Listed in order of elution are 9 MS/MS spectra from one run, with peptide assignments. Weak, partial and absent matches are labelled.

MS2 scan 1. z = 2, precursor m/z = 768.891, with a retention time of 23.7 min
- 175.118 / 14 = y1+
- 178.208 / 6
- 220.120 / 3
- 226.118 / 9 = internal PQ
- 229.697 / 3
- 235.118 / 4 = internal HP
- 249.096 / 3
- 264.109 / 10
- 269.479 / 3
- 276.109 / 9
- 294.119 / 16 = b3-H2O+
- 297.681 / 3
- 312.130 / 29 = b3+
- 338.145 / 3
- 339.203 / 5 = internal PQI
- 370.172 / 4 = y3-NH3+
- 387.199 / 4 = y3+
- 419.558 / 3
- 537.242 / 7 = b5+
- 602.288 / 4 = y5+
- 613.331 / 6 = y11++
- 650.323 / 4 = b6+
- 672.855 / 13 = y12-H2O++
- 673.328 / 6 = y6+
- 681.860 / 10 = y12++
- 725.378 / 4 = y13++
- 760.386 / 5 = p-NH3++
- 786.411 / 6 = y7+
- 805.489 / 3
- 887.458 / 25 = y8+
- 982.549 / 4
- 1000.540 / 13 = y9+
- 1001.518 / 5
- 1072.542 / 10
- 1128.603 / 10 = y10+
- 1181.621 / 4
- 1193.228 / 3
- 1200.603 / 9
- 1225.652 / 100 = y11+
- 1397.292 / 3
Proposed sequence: SSHPQITIATNPDR [near certain, 99%]
Modifications: none; Matched intensity: 77%; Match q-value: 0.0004; Source protein: Two component regulator three Y domain protein (Fjoh_0602, A5FMD2); Termini: one end was not made by the enzyme

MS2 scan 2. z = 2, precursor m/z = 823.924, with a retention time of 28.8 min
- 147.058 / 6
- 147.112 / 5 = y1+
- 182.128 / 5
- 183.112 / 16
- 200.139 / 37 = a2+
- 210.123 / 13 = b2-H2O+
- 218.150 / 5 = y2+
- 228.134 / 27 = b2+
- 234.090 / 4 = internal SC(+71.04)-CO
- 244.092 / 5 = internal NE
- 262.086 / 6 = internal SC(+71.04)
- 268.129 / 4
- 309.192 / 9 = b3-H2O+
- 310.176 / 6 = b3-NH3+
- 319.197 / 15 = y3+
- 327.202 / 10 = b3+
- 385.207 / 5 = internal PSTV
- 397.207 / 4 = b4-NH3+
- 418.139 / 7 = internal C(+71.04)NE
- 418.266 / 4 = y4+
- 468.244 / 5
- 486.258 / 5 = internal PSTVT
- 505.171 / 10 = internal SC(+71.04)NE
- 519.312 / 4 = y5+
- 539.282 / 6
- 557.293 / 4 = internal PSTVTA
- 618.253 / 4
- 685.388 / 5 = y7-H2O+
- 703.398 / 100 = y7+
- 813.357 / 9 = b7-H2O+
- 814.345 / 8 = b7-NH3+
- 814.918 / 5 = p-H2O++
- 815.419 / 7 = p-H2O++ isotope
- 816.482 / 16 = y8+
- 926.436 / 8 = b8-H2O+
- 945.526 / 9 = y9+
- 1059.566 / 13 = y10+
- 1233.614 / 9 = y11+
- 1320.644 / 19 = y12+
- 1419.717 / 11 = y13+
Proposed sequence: QVVSC(+71.04)NEIPSTVTAK [very likely, 90%]
Modifications: propionamide on C5; Matched intensity: 89%; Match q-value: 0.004; Source protein: Uncharacterized protein (Fjoh_0601, A5FMD1)

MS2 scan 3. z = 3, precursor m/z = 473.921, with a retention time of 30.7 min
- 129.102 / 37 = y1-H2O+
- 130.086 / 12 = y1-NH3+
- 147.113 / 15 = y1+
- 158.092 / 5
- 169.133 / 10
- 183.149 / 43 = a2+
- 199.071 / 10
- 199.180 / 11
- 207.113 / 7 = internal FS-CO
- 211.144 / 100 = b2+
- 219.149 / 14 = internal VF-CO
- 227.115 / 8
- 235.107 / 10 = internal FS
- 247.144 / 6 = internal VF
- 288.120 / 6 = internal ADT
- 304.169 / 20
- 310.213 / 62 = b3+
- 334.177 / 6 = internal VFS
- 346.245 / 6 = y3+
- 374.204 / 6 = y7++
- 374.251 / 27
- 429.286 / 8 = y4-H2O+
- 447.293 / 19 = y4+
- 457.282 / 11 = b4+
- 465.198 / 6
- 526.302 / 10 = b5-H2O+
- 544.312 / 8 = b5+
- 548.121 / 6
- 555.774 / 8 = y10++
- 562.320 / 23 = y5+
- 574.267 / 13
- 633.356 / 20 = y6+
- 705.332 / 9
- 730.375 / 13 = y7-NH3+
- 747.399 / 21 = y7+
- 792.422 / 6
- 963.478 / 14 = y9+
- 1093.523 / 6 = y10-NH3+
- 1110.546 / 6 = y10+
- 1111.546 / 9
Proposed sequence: (+26.02)-IAVFSENADTAKK [very likely, 90%]
Modifications: an acetaldehyde adduct on the N-terminus; Matched intensity: 78%; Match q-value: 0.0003; Source protein: Peptidase family M1 possible nickel uptake system protein (Fjoh_2281, A5FHK8)

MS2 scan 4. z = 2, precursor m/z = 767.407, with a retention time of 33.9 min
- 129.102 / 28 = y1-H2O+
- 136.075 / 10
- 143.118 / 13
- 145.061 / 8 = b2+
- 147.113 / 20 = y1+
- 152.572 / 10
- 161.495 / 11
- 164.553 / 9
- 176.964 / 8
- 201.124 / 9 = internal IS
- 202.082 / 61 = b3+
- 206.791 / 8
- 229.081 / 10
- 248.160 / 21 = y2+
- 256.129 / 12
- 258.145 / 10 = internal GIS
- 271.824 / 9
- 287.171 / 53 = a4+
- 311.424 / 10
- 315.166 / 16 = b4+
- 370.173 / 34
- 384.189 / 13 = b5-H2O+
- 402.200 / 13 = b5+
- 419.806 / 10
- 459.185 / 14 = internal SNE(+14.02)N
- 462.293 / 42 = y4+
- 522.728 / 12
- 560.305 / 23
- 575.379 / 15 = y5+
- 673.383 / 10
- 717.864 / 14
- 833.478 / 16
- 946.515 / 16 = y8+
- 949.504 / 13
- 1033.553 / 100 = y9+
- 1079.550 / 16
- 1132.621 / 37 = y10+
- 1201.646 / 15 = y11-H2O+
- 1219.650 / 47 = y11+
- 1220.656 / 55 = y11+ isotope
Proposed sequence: SGGISVSNE(+14.02)NITLTK [very likely, 85%]; else none of these [long shot, 15%]
Modifications: methylation on E9; Matched intensity: 70%; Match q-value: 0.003; Source protein: Uncharacterized protein (Fjoh_3246, A5FEV3)

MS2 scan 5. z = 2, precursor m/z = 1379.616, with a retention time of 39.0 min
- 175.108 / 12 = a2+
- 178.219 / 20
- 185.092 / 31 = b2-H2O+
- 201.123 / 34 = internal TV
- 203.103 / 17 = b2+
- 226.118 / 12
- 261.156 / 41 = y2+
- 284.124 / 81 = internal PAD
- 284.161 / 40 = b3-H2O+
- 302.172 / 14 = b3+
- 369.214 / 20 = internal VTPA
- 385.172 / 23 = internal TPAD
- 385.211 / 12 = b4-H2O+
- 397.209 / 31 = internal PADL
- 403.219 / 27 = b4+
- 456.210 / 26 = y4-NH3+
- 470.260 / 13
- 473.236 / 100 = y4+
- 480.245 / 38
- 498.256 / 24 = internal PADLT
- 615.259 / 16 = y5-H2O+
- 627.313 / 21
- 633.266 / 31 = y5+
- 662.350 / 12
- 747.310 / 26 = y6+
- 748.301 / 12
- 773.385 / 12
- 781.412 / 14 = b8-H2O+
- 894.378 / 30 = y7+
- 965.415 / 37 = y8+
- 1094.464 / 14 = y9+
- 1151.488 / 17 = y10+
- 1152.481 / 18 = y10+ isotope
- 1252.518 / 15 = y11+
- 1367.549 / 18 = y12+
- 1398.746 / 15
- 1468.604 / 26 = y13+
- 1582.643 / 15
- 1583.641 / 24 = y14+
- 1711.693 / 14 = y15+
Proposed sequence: TTVTPADLTFQN(+0.98)TDTGEAFNC(+57.02)PDNK [toss-up, 60%]; else TTVTPADLTFQ(+0.98)NTDTGEAFNC(+57.02)PDNK [long shot, 25%]; else TTVTPADLTFQNTDTGEAFNC(+57.02)PDNK selected as M+1 [long shot, 15%]
Source protein: Hypothetical lipoprotein (Fjoh_2510, A5FGY9)

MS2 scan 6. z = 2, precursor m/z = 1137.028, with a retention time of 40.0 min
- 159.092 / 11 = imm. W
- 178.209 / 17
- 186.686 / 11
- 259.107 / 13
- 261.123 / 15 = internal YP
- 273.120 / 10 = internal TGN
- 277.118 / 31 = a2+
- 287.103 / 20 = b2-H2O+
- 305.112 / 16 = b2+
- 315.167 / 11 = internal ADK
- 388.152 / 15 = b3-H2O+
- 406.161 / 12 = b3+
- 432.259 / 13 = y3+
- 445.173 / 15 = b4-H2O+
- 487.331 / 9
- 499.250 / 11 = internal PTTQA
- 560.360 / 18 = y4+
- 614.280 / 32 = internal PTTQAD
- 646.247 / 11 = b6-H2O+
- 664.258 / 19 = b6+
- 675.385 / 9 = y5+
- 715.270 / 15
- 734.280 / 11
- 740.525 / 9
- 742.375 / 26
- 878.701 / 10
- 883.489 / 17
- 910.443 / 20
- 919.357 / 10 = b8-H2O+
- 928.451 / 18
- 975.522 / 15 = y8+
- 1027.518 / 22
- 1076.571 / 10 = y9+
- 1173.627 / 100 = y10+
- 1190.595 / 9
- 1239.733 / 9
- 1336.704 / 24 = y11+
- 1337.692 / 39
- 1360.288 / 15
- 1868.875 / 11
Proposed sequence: (+42.01)-DFTGNSSWYPTTQADKWVK [very likely, 90%]
Modifications: acetylation on the N-terminus; Matched intensity: 60%; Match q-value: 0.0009; Source protein: Candidate alpha amylase Glycoside hydrolase family 13 (Fjoh_1948, A5FII4)

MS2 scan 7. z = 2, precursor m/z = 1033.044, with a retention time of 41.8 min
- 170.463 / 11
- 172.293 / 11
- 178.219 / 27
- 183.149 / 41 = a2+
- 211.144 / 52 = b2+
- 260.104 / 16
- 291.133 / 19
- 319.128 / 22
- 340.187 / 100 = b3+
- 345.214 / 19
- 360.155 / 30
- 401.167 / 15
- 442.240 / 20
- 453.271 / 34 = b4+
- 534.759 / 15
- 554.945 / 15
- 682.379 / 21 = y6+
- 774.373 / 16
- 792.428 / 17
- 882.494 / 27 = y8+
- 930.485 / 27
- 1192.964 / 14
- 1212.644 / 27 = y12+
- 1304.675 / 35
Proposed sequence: (+26.02)-ALEIANNTGSSVSLSAYTIK [toss-up, 40%]; else none of these [toss-up, 60%]

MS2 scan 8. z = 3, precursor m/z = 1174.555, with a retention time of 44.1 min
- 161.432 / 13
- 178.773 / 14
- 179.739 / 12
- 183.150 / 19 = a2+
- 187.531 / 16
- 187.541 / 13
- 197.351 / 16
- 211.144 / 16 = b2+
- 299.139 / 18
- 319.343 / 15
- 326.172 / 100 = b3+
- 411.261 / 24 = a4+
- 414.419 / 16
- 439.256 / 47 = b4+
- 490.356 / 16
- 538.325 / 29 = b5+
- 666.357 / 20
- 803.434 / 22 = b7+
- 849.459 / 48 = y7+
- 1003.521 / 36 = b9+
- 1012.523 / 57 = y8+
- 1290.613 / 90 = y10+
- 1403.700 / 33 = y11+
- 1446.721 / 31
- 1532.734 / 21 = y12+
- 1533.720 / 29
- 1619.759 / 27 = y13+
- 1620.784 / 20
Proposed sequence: (+26.02)-IADIVQHAEKEDNSYYSEIDYYNAVNYLR [toss-up, 40%]; else none of these [toss-up, 60%]

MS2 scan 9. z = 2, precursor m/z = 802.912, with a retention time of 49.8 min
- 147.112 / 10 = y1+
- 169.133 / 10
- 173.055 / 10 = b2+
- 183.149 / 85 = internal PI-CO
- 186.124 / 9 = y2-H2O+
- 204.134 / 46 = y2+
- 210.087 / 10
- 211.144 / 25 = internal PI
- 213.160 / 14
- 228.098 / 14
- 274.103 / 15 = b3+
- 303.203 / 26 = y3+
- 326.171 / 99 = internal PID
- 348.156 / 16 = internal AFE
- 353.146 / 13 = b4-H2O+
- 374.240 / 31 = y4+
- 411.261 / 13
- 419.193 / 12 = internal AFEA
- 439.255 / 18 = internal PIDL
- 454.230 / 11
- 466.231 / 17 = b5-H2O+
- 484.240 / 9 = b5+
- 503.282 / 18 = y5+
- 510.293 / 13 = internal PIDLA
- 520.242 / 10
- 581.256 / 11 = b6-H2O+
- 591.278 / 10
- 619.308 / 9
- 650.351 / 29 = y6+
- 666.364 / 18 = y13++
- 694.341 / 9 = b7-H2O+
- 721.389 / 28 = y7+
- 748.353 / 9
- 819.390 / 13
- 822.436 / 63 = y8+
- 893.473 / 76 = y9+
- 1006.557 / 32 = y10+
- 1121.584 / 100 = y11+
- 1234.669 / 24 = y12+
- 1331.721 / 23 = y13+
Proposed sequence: N(+0.98)GTPIDLATAFEAVGK [near certain, 99%]
Modifications: deamidation on N1; Matched intensity: 88%; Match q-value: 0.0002; Source protein: Dihydroxy-acid dehydratase (ilvD, A5FEX8)

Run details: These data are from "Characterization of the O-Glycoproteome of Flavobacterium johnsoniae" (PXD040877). Material from Flavobacterium johnsoniae UW101 was analysed. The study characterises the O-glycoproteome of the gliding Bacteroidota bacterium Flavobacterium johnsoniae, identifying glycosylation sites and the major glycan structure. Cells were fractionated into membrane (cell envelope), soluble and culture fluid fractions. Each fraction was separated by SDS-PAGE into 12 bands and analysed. Experimental condition: strain: UW101; extract: SDS-PAGE gel bands, trypsin digest. The protein sample was treated with trypsin for digestion. Mass spectrometer: Orbitrap Fusion Lumos.